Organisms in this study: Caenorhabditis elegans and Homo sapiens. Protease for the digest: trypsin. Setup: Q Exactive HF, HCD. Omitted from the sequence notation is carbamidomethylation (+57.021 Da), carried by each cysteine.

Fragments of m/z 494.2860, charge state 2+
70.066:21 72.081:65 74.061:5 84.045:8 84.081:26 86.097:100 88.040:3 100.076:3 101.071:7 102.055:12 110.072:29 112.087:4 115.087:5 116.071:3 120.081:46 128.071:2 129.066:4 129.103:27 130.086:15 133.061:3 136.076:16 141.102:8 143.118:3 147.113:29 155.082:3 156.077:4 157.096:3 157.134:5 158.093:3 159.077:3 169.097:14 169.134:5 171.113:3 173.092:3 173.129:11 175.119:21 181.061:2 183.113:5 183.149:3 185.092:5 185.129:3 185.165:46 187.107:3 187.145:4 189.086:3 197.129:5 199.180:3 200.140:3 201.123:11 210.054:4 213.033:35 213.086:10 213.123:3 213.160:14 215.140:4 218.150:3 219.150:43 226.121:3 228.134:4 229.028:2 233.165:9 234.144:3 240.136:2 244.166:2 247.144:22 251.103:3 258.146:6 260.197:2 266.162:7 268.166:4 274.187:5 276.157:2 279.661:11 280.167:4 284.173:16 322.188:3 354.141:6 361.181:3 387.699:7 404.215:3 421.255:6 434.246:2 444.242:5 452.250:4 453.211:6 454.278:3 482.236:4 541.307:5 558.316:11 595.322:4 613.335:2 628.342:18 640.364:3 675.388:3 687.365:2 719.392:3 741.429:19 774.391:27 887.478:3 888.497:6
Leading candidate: VFISSGIHK (99%)
Molecular formula: C46H74N12O12
Error: +2.6 ppm
Explained intensity: 52%
Backbone bonds with an ion: 7 of 8
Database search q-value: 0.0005
From protein: Serpin domain-containing protein (srp-2, O17365)
Species: Caenorhabditis elegans
Peak annotations: immonium V (72.081); immonium K-NH3 (84.081); immonium L/I (86.097); immonium H (110.072); immonium F (120.081); y_1-H2O (129.103); y_1-NH3 (130.086); int. GI-CO (143.118); y_1 (147.113); int. GI (171.113); int. IS-CO (173.129); int. IS-H2O (183.113); int. IS (201.123); a_2 (219.150); int. SGI-H2O (240.136); b_2 (247.144); int. SGI (258.146); y_2-H2O (266.162); y_2 (284.173); y_4 (454.278); y_5 (541.307); y_6 (628.342); y_7 (741.429); y_8 (888.497)